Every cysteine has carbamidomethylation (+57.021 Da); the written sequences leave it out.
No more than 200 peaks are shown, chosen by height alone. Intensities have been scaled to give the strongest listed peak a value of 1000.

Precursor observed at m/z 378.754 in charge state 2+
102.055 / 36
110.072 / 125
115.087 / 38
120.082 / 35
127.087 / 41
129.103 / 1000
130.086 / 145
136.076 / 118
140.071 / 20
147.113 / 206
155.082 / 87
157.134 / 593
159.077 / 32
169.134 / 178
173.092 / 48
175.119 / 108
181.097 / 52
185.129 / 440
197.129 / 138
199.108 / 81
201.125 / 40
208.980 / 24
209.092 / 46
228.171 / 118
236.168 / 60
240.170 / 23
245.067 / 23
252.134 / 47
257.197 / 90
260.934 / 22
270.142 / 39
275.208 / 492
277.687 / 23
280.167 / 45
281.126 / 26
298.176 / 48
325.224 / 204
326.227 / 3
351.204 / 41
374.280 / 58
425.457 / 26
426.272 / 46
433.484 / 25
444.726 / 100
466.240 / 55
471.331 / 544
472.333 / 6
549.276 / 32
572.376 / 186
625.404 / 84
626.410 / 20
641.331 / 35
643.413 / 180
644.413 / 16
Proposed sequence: LATPVKK [99%]
PTMs: none
Chemical formula: C35H65N9O9
Monoisotopic mass: 755.4905 Da
Backbone bonds with an ion: 6 of 6
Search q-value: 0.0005
Fragment assignments:
ion	m/z
y1 +K	147.113
y2 +K	275.208
y3 +V	374.280
y4 +P	471.331
y4^2	236.168
y5 +T	572.376
y6 +A	643.413
b2 +LA	185.129
y1-H2O	129.103
y1-NH3	130.086
y2-H2O	257.197
y5-H2O^2	277.687
y6-H2O	625.404
a2	157.134
AT-H2O internal	155.082
PV-CO internal	169.134
AT internal	173.092
TP-H2O internal	181.097
PV internal	197.129
TP internal	199.108
VK internal	228.171
TPV-H2O internal	280.167
TPV internal	298.176
PVK internal	325.224
TPVK internal	426.272
PVK internal isotope	326.227
y4 isotope	472.333
y6-H2O isotope	626.410
y6 isotope	644.413

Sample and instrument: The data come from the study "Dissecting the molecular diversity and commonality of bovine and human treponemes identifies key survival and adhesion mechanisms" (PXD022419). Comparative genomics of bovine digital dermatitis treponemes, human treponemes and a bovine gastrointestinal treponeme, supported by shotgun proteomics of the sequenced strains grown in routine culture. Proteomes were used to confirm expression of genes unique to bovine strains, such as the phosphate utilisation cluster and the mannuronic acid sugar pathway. Experimental condition: material: cell pellet. Protein digestion was performed with trypsin. The experiment used Q Exactive as its mass spectrometer.